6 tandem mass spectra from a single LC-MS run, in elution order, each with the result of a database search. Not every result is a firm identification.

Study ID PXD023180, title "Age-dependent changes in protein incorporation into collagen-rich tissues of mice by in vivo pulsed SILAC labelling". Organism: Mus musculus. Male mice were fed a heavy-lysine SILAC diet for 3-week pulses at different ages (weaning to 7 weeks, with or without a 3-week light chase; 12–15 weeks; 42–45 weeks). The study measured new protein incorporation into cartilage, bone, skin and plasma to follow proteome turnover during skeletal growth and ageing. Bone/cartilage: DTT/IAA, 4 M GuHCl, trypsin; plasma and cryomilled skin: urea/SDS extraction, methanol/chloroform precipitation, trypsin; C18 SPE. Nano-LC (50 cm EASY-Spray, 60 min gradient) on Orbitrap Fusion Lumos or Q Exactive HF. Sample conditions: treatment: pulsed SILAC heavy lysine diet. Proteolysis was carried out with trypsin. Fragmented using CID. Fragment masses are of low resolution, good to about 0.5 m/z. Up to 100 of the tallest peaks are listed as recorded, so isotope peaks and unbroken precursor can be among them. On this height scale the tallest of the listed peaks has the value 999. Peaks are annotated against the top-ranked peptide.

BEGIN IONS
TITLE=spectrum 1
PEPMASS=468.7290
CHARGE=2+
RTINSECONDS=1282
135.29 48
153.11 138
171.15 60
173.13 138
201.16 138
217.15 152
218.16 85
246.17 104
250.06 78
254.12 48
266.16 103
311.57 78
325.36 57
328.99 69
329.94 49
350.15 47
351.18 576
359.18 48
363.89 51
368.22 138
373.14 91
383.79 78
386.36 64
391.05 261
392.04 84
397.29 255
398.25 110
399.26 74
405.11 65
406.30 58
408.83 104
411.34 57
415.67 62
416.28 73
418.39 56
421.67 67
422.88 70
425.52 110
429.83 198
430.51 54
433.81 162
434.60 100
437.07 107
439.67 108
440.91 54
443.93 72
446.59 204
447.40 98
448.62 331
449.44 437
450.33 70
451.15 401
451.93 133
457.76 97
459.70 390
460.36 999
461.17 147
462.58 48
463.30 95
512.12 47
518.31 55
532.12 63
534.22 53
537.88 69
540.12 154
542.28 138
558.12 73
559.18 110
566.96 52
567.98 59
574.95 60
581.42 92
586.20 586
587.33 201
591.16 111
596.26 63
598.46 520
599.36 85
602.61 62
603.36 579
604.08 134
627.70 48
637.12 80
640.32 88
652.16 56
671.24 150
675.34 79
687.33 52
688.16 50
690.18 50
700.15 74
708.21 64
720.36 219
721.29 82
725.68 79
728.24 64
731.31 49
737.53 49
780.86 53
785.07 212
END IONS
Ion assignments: {"153.11": "y1", "217.15": "b2", "397.29": "y3", "459.70": "precursor-H2O++", "534.22": "y4", "540.12": "b5", "720.36": "y6", "721.29": "y6 isotope"}
ID: SEEGHPFK[Label:13C(6)] - 80% or something else - 20%

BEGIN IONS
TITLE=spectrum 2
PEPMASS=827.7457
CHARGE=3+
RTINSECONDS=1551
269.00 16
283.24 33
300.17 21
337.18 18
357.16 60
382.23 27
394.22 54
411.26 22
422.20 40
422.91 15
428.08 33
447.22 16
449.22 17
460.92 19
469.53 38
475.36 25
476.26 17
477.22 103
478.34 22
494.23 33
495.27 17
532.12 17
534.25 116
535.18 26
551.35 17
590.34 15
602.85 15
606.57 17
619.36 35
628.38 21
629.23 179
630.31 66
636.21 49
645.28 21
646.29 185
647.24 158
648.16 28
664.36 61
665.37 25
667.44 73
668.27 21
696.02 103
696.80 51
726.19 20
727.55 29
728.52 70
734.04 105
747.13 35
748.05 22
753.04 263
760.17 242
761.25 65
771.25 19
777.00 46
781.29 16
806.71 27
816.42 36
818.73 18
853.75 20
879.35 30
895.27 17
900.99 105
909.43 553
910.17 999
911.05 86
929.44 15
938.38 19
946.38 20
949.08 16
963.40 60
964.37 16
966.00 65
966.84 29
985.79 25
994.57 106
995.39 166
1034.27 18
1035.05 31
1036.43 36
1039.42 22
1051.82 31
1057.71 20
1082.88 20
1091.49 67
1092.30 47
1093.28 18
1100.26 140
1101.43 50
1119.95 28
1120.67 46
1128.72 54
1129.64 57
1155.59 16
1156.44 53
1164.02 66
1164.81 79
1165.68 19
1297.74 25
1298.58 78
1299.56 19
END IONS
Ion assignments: {"283.24": "b4", "477.22": "b6-NH3", "478.34": "b6-NH3 isotope", "494.23": "b6", "534.25": "b7-NH3 or y11++", "646.29": "b8-H2O", "664.36": "b8", "665.37": "b8 isotope", "696.02": "y15++", "734.04": "y23+++", "753.04": "y24+++", "760.17": "y16++", "909.43": "y19++", "946.38": "b11-NH3", "963.40": "b11", "964.37": "b11 isotope", "966.00": "y20++", "994.57": "y21++", "1100.26": "y23++", "1128.72": "y24++"}
ID: GPAGPNGIP[Oxidation]GEKGPP[Oxidation]GERGGP[Oxidation]GPAGPR - 60% or something else - 40%

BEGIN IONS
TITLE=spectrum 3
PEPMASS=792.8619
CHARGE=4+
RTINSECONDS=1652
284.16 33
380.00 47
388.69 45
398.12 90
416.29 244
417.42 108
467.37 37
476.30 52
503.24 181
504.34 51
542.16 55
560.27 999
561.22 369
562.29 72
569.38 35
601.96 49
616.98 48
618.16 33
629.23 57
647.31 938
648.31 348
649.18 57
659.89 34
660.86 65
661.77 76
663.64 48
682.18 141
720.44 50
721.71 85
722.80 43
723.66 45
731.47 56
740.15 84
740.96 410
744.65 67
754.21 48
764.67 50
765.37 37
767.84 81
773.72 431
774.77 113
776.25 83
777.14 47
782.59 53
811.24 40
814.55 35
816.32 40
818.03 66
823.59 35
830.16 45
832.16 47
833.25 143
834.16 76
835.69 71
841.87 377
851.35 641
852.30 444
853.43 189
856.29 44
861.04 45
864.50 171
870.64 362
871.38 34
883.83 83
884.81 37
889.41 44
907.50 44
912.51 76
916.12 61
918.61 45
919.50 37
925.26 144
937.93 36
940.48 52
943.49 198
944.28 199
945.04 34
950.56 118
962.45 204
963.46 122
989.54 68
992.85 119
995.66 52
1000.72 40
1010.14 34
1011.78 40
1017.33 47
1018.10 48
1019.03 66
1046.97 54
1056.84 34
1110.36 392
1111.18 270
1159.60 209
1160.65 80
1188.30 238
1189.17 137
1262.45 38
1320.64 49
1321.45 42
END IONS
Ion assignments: {"284.16": "b3", "398.12": "y4-H2O or y8++", "416.29": "y4", "503.24": "y5", "504.34": "y5 isotope", "560.27": "y6", "561.22": "y6 isotope", "647.31": "y7", "648.31": "y7 isotope", "720.44": "b8", "851.35": "y9", "852.30": "y9 isotope", "870.64": "b27+++", "925.26": "y19++", "943.49": "y29+++", "950.56": "y10", "962.45": "y30+++", "989.54": "y20++", "1018.10": "y21++", "1110.36": "b23++", "1159.60": "b24++ or y24-H2O++", "1188.30": "b25++", "1320.64": "b14", "1321.45": "b14 isotope"}
ID: GPEGPPGKP[Oxidation]GEDGEP[Oxidation]GRNGNTGEVGFSGSP[Oxidation]GAR - 55% or GPEGPP[Oxidation]GKPGEDGEP[Oxidation]GRNGNTGEVGFSGSP[Oxidation]GAR - 10% or something else - 35%

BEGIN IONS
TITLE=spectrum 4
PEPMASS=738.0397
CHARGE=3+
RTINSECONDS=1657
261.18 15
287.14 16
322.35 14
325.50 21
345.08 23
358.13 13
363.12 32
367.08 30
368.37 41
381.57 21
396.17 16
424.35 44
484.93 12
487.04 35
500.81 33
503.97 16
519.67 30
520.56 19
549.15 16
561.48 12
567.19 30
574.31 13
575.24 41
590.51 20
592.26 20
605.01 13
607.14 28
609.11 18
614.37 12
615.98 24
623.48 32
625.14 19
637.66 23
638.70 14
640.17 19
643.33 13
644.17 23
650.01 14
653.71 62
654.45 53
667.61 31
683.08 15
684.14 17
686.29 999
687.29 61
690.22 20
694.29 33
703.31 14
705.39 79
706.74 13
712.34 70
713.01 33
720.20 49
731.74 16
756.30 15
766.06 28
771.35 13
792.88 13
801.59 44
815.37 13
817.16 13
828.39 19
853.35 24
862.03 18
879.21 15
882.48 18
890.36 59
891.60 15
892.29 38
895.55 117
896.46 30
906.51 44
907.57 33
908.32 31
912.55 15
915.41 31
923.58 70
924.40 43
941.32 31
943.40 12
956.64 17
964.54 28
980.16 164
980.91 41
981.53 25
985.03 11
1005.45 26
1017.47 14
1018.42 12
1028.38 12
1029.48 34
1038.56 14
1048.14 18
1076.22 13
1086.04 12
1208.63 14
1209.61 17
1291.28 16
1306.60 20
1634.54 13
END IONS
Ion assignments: {"424.35": "b5", "575.24": "y6", "590.51": "b7-H2O", "686.29": "y23+++", "980.16": "y22++"}
ID: VGPP[Oxidation]GPSGNAGPP[Oxidation]GPP[Oxidation]GPVGKEGGK - 70% or something else - 30%

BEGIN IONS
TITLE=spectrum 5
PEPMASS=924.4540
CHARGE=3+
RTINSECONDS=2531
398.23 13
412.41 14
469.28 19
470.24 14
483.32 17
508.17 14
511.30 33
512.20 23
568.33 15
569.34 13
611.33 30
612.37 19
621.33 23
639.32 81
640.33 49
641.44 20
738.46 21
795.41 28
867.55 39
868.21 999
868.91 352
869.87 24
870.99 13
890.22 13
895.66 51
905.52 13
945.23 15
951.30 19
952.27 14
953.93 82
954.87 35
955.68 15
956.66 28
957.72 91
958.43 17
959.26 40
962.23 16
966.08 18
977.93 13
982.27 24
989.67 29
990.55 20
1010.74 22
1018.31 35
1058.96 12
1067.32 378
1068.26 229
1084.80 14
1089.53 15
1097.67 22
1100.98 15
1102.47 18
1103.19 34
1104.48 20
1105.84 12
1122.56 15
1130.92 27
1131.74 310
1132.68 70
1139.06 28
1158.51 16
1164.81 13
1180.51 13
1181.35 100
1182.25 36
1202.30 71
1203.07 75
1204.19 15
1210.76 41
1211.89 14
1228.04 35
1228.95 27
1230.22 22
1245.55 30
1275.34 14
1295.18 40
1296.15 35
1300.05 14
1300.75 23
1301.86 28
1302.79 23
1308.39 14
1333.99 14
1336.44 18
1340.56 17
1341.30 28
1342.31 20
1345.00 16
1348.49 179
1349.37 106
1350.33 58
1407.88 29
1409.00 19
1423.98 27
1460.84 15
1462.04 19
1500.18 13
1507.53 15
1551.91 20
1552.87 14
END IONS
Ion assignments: nothing assigned
ID: not identified

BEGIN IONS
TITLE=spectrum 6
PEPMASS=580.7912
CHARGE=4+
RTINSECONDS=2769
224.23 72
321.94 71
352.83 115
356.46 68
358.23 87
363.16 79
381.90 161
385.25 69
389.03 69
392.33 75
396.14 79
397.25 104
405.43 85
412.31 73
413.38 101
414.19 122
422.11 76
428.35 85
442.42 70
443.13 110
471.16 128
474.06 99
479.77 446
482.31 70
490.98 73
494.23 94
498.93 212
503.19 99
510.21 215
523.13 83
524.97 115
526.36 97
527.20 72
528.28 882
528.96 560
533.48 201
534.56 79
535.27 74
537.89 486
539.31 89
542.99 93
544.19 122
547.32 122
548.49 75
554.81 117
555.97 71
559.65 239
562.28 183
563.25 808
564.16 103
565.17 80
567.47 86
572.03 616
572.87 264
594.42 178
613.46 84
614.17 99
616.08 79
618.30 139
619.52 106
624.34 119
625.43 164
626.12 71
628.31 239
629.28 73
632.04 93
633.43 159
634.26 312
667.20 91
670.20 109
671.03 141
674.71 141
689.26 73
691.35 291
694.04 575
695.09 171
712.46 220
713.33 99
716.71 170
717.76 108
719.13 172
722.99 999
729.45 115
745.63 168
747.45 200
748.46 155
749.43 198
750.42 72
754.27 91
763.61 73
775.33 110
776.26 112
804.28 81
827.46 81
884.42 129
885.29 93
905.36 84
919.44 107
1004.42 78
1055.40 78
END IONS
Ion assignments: {"414.19": "b9++", "479.77": "y14+++", "528.28": "y10++", "613.46": "y12++", "628.31": "y6", "629.28": "y6 isotope", "633.43": "b14++", "694.04": "y21+++", "719.13": "y14++", "722.99": "y22+++", "747.45": "y15++", "827.46": "b9", "884.42": "b10", "1055.40": "y10"}
ID: GPSGFRGPAGPNGIP[Oxidation]GEKGPP[Oxidation]GER - 70% or something else - 30%